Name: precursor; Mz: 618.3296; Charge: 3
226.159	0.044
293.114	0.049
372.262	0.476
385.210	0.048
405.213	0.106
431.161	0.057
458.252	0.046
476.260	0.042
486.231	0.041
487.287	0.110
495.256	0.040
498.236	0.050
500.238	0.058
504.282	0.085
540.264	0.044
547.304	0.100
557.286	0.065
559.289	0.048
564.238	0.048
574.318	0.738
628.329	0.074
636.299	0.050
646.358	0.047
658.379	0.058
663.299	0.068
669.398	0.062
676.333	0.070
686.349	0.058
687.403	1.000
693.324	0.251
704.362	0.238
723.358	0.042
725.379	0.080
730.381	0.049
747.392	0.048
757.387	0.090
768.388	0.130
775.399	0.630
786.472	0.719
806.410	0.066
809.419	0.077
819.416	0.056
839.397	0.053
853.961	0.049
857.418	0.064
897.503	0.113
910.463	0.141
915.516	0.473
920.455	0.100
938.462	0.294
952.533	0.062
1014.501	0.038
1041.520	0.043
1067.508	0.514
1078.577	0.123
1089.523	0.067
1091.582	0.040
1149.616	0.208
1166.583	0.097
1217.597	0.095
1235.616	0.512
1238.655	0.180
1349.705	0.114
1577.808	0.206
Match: FKEVAEAYEVLSDPKK, confident
Modifications: none; Elemental formula: C85H133N19O27; Calculated mass: 1851.9618 Da; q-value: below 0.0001; Residues the ladder does not order: F1-K2, A5-E6, P14-K16
Peak annotations: 293.114 is int. YE | 372.262 is y3 | 405.213 is b3 | 487.287 is y4 | 504.282 is b4 | 574.318 is y5 | 669.398 is y6-H2O | 686.349 is b6-H2O | 687.403 is y6 | 704.362 is b6 | 757.387 is b7-H2O | 775.399 is b7 | 786.472 is y7 | 897.503 is y8-H2O | 910.463 is a8 | 915.516 is y8 | 920.455 is b8-H2O | 938.462 is b8 | 1067.508 is b9 | 1078.577 is y9 | 1149.616 is y10 | 1166.583 is b10 | 1349.705 is y12 | 1577.808 is y14

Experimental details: The biological material was derived from Mus musculus. Sample conditions: extract: BONCAT-labelled protein enrichment (DBCO beads). Digest: trypsin. Tandem mass spectra were obtained on timsTOF Pro.